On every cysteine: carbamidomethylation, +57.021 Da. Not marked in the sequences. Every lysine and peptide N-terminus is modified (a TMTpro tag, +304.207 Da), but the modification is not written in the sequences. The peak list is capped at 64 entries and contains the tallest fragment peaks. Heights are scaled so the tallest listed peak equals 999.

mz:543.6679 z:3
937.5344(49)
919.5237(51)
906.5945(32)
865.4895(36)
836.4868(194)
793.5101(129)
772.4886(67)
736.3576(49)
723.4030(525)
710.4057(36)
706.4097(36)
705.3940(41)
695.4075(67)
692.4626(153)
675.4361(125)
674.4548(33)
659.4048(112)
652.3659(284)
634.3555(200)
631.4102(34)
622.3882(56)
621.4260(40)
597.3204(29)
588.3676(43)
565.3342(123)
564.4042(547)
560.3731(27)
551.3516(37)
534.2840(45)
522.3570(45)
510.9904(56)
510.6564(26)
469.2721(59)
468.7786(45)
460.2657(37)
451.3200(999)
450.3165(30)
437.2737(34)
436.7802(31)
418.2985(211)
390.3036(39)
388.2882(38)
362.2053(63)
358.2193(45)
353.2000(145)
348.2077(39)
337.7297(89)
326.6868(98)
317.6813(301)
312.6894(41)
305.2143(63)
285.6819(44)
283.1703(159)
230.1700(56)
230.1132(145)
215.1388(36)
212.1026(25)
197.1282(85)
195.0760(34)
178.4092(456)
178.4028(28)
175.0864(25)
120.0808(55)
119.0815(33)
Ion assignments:
- y1, 451.3200
- y2, 564.4042
- y3, 692.4626
- y4, 793.5101
- y5, 906.5945
- b1, 418.2985
- b2, 565.3342
- b3, 652.3659
- b4, 723.4030
- b5, 836.4868
- b6, 937.5344
- y3-H2O, 674.4548
- y3-NH3, 675.4361
- b3-CH4SO, 588.3676
- b3-H2O, 634.3555
- b4-CH4SO, 659.4048
- b4-H2O, 705.3940
- b5-CH4SO, 772.4886
- b6-H2O, 919.5237
- a1, 390.3036
- a4, 695.4075
- int(LT-H2O), 197.1282
- int(TQ-H2O), 212.1026
- int(LT), 215.1388
- int(TQ), 230.1132
- intact tag, 305.2143
Putative peptide: LM(ox)SALTQLK
Confidence: 99%
Also possible: none
Elemental formula: C60[13C]14H131N13[15N]4O20S
Share of listed intensity explained: 63%
Observed mass: 1627.982 Da

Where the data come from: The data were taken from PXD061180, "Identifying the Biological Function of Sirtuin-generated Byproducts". Sample species: Homo sapiens. Cleaved with trypsin. The mass spectrometer used was Orbitrap Fusion Lumos, with HCD as the fragmentation method.